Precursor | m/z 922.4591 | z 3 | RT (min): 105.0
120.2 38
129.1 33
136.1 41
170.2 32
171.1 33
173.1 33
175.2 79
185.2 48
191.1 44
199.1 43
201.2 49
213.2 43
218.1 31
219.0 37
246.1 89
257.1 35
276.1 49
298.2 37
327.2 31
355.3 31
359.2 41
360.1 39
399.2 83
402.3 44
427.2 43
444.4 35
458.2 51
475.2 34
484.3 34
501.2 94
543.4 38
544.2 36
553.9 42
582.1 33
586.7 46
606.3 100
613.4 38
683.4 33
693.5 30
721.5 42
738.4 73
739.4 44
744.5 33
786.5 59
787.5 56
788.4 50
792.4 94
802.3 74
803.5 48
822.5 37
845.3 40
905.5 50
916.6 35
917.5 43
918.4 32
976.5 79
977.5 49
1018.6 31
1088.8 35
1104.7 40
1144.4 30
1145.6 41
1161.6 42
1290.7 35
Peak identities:
ion	m/z
immonium F	120.2
immonium Y	136.1
y1	175.2
y3	402.3
y5	606.3
y6	721.5
b13 2+	738.4
y7	792.4
y8	905.5
y9	976.5
y9 isotope	977.5
y10	1104.7
y21 2+	1161.6
y12	1290.7
Sequences that fit:
1. QPAFQQYAQQVADN[Deamidated]AQALADGFVKR 45%
2. QPAFQQYAQQVADNAQ[Deamidated]ALADGFVKR 10%
3. QPAFQQYAQQ[Deamidated]VADNAQALADGFVKR 10%
4. QPAFQQYAQ[Deamidated]QVADNAQALADGFVKR 10%
Observed mass: 2764.355 Da

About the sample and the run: Sample: Mycolicibacterium smegmatis. Sample details: material: whole cells; medium: Middlebrook 7H9; time: mid-exponential phase (OD600 0.8); genotype: wild type. Digested with trypsin. Analysis was carried out on Orbitrap Fusion. MS2 resolution: low (0.5 m/z tolerance).